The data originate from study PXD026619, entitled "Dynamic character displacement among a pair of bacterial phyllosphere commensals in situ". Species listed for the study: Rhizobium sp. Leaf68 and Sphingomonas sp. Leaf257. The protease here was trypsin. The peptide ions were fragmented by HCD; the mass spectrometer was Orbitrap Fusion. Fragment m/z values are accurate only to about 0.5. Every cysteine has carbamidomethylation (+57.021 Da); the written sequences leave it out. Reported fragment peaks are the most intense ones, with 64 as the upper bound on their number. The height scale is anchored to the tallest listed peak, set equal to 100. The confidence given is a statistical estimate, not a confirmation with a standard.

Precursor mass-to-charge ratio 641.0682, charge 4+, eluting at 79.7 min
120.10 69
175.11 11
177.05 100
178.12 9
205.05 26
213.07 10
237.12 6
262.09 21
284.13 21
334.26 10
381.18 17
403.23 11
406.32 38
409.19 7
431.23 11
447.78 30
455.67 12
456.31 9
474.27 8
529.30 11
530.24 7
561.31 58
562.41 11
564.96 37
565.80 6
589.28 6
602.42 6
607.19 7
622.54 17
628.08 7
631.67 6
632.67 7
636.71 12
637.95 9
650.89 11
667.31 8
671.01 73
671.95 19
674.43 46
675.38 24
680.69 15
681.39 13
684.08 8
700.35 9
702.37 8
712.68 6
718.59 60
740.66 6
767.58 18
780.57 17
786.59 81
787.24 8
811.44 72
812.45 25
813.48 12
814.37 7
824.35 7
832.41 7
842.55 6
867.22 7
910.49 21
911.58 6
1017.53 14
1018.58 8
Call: GFGFIQRDDGQPDAFVHISAVER - almost certain
Error: -0.9 ppm; Intensity explained: 76%; Backbone bonds with an ion: 15 of 22; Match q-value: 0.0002; Measured neutral mass: 2560.244 Da; Stretches of unproven order: G1-F2, Q6-Q11, V21-E22
Peak labels: 120.10 = Imm-F, 175.11 = y1, 177.05 = a2, 205.05 = b2, 262.09 = b3, 381.18 = a4, 403.23 = y3, 406.32 = y7 2+, 409.19 = b4, 447.78 = y12 3+, 455.67 = y8 2+, 474.27 = y4, 529.30 = y9 2+, 561.31 = y5, 562.41 = y5 isotope, 564.96 = y10 2+, 602.42 = b11-H2O 2+, 622.54 = y11 2+, 636.71 = parent-H2O 4+, 650.89 = b12-H2O 2+, 671.01 = y12 2+, 674.43 = y6, 675.38 = y6 isotope, 680.69 = y18 3+, 718.59 = y19 3+, 767.58 = y20 3+, 786.59 = y21 3+, 811.44 = y7, 812.45 = y7 isotope, 910.49 = y8, 911.58 = y8 isotope